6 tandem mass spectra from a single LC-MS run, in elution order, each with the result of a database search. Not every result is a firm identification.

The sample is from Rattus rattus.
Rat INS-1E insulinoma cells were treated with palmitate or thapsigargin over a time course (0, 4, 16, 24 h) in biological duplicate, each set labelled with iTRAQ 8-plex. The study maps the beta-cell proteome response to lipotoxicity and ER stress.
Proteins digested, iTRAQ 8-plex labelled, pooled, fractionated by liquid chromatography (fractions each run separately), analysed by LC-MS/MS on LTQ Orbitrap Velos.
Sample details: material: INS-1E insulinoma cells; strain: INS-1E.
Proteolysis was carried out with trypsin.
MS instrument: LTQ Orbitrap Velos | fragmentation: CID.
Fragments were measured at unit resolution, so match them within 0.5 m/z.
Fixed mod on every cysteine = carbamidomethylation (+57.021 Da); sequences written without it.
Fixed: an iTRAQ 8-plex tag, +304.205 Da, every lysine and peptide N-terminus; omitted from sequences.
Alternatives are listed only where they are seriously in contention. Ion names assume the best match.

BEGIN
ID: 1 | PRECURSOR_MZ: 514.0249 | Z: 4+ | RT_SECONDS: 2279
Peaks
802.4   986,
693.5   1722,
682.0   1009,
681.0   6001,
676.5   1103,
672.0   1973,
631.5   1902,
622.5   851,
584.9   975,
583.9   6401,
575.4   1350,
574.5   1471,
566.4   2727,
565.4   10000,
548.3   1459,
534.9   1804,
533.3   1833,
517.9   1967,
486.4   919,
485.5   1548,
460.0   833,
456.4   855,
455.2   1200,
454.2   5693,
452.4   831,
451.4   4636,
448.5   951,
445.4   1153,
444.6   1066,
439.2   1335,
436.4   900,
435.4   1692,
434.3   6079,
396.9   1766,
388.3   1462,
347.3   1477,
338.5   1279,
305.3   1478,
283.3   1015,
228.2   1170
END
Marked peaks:
| m/z | ion |
|---|---|
| 451.4 | y1 +K |
| 565.4 | y2 +N |
| 283.3 | y2 2+ |
| 693.5 | y3 +Q |
| 347.3 | y3 2+ |
| 396.9 | y4 2+ +V |
| 583.9 | y7 2+ +M(+15.99)LN |
| 434.3 | b1 +E |
| 533.3 | b2 +V |
| 517.9 | b6 2+ |
| 574.5 | b7 2+ +L |
| 631.5 | b8 2+ +N |
| 681.0 | b9 2+ +V |
| 672.0 | b9-H2O 2+ |
| 435.4 | b1 isotope |
| 452.4 | y1 isotope |
| 566.4 | y2 isotope |
Sequences that fit:
1) EVD(-18.01)EQM(+15.99)LNVQNK: 55%
2) EVDE(-18.01)QM(+15.99)LNVQNK: 30%
3) other: 15%

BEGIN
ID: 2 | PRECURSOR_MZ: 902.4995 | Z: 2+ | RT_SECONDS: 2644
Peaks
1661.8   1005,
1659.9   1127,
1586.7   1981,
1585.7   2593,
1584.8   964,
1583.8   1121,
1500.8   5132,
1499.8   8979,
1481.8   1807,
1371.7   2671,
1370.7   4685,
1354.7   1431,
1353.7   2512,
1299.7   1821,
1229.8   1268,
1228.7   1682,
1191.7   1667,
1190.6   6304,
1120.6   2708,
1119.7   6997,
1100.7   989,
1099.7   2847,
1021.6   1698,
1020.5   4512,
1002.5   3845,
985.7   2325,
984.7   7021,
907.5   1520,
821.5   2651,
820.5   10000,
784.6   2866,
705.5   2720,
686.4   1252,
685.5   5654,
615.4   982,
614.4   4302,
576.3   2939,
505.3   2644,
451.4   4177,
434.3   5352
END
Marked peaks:
| m/z | ion |
|---|---|
| 451.4 | y1 +K |
| 614.4 | y2 +Y |
| 685.5 | y3 +A |
| 784.6 | y4 +V |
| 984.7 | y6 +SL |
| 1099.7 | y7 +N(+0.98) |
| 1228.7 | y8 +E |
| 1299.7 | y9 +A |
| 1370.7 | y10 +A |
| 434.3 | b1 +E |
| 505.3 | b2 +A |
| 576.3 | b3 +A |
| 705.5 | b4 +E |
| 820.5 | b5 +N(+0.98) |
| 907.5 | b6 +S |
| 1020.5 | b7 +L |
| 1119.7 | b8 +V |
| 1190.6 | b9 +A |
| 1353.7 | b10 +Y |
| 1002.5 | b7-H2O |
| 615.4 | y2 isotope |
| 686.4 | y3 isotope |
| 821.5 | b5 isotope |
| 985.7 | y6 isotope |
| 1021.6 | b7 isotope |
| 1100.7 | y7 isotope |
| 1120.6 | b8 isotope |
| 1191.7 | b9 isotope |
| 1229.8 | y8 isotope |
| 1354.7 | b10 isotope |
| 1371.7 | y10 isotope |
Sequences that fit:
1) EAAEN(+0.98)SLVAYK: 99%

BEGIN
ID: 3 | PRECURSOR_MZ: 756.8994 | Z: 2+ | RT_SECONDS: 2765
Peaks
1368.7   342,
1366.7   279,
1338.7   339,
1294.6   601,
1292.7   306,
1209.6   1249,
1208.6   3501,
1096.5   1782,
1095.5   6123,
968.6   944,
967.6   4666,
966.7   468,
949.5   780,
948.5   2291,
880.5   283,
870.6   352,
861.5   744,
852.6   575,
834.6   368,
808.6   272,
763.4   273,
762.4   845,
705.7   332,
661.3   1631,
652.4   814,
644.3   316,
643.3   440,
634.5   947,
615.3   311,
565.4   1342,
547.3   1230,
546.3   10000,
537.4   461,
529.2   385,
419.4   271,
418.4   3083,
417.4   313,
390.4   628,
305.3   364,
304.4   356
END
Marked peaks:
| m/z | ion |
|---|---|
| 304.4 | y2 +ER |
| 546.3 | y5 +GGQ |
| 661.3 | y6 +N(+0.98) |
| 762.4 | y7 +T |
| 861.5 | y8 +V |
| 948.5 | y9 +S |
| 1095.5 | y10 +F |
| 418.4 | b1 +I |
| 565.4 | b2 +F |
| 652.4 | b3 +S |
| 852.6 | b5 +VT |
| 967.6 | b6 +N(+0.98) |
| 1338.7 | b10 |
| 529.2 | y5-NH3 |
| 643.3 | y6-H2O |
| 634.5 | b3-H2O |
| 834.6 | b5-H2O |
| 390.4 | a1 |
| 537.4 | a2 |
| 419.4 | b1 isotope |
| 547.3 | y5 isotope |
| 763.4 | y7 isotope |
| 968.6 | b6 isotope |
| 1096.5 | y10 isotope |
Sequences that fit:
1) IFSVTN(+0.98)GGQER: 98%

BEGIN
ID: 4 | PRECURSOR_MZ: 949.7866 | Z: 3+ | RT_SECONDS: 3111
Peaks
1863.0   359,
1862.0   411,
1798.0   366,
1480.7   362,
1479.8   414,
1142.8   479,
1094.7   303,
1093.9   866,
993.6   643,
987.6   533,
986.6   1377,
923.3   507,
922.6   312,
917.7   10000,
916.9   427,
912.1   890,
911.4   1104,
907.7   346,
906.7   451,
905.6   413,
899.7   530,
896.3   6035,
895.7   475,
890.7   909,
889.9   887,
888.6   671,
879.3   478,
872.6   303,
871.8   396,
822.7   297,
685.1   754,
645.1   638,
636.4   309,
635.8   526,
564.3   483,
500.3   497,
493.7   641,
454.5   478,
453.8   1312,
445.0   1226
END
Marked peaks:
| m/z | ion |
|---|---|
| 564.3 | y4 |
| 993.6 | y9 |
| 1479.8 | y14 |
| 1862.0 | y18 |
| 1142.8 | b19 2+ |
| 922.6 | y18-H2O 2+ |
| 888.6 | b5-H3PO4 |
| 445.0 | b5-H3PO4 2+ |
| 635.8 | b9-H3PO4 2+ |
| 822.7 | b13-H3PO4 2+ |
| 879.3 | b14-H3PO4 2+ |
| 1093.9 | b19-H3PO4 2+ |
| 986.6 | b5 or b17-H3PO4 2+ |
| 1480.7 | y14 isotope |
| 1863.0 | y18 isotope |
Sequences that fit:
1) RRS(+79.97)SDPLGDTASNLGSAVDELM(+15.99)R: 50%
2) RRSS(+79.97)DPLGDTASNLGSAVDELM(+15.99)R: 35%
3) other: 15%

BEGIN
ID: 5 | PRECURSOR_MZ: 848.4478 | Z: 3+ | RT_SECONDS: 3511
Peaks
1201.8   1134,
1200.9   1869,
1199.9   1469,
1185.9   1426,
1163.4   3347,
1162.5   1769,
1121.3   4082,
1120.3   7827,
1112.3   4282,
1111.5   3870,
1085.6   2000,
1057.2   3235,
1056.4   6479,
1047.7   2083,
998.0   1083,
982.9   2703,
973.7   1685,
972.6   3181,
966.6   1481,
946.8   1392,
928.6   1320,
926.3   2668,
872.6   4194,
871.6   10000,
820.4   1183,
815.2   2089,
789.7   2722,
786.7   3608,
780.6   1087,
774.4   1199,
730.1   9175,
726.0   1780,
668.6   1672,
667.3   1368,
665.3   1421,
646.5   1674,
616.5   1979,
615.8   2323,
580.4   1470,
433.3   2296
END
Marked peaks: -
Sequences that fit: no peptide assigned

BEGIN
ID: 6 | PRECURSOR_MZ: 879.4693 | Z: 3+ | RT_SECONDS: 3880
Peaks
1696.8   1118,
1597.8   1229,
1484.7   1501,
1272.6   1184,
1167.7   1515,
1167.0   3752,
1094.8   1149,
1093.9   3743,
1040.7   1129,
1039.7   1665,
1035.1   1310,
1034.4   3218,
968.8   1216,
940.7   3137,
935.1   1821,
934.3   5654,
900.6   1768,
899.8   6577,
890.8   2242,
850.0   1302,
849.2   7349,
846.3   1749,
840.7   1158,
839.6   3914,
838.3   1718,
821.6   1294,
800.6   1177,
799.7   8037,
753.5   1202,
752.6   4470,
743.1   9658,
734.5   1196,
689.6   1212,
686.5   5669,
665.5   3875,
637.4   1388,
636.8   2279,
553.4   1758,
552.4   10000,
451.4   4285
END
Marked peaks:
| m/z | ion |
|---|---|
| 451.4 | y1 +K |
| 552.4 | y2 +T |
| 665.5 | y3 +L |
| 752.6 | y4 +S |
| 839.6 | y5 +S |
| 940.7 | y6 +T |
| 1039.7 | y7 +V |
| 1272.6 | b8 |
| 636.8 | b8 2+ |
| 686.5 | b9 2+ +V |
| 1484.7 | b10 +I |
| 743.1 | b10 2+ |
| 1597.8 | b11 +I |
| 799.7 | b11 2+ |
| 1696.8 | b12 +V |
| 849.2 | b12 2+ |
| 899.8 | b13 2+ +T |
| 1093.9 | b17 2+ |
| 821.6 | y5-H2O |
| 890.8 | b13-H2O 2+ |
| 934.3 | b14-H2O 2+ |
| 1034.4 | b16-H2O 2+ |
| 553.4 | y2 isotope |
| 753.5 | y4 isotope |
| 1040.7 | y7 isotope |
Sequences that fit:
1) EM(+31.99)SCIAEDVIIVTSSLTK: 80%
2) other: 20%